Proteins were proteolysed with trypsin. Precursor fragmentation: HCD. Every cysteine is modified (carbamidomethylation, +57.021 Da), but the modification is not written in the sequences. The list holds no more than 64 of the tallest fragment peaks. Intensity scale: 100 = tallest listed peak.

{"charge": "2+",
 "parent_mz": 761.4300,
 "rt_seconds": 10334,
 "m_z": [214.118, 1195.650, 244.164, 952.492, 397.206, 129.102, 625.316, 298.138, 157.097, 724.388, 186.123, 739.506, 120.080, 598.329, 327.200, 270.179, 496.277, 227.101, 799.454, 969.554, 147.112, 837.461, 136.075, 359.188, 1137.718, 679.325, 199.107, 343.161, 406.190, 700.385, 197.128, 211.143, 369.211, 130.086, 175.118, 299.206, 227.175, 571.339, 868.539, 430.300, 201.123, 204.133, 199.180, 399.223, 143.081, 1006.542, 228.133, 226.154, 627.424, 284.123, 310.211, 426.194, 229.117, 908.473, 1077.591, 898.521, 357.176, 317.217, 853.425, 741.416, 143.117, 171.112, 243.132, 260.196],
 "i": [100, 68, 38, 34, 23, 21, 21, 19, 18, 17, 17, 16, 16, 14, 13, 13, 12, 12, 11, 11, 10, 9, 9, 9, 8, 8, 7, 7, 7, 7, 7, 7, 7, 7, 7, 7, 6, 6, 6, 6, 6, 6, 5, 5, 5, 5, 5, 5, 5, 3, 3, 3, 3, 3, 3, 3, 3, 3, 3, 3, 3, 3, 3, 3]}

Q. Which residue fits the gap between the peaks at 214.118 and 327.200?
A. A gap of 113.082 fits leucine or isoleucine (L/I), residue mass 113.084.

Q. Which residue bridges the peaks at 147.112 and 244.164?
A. The difference is 97.052, which corresponds to proline (P), residue mass 97.053.

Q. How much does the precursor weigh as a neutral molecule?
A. The m/z less the proton mass (1.00728), all multiplied by 2, is 1520.845 Da.

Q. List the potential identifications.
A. [Carbamyl]-AVIPEAVVEVLDPK
Chance of being right: 0.99
Competing matches: none close

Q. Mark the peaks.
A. {"214.12": "b2", "1195.65": "y11", "244.16": "y2", "397.21": "PEAV internal", "129.10": "y1-H2O", "625.32": "PEAVVE internal", "298.14": "PEA internal", "186.12": "a2", "598.33": "y11++", "327.20": "b3", "270.18": "AVV internal", "496.28": "PEAVV internal", "227.10": "PE internal", "799.45": "y7", "969.55": "y9", "147.11": "y1", "359.19": "y3", "199.11": "PE-CO internal", "700.39": "y6", "211.14": "IP internal", "130.09": "y1-NH3", "299.21": "a3", "571.34": "y5", "201.12": "VE-CO internal", "399.22": "EAVV internal", "226.15": "y2-H2O", "310.21": "VIP internal", "229.12": "VE internal", "898.52": "y8", "143.12": "AV-CO internal", "171.11": "AV internal"}

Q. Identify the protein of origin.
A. Protein arginine N-methyltransferase 3 (PRMT3, O60678), residues 397 to 410.

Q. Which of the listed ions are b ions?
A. b2 and b3.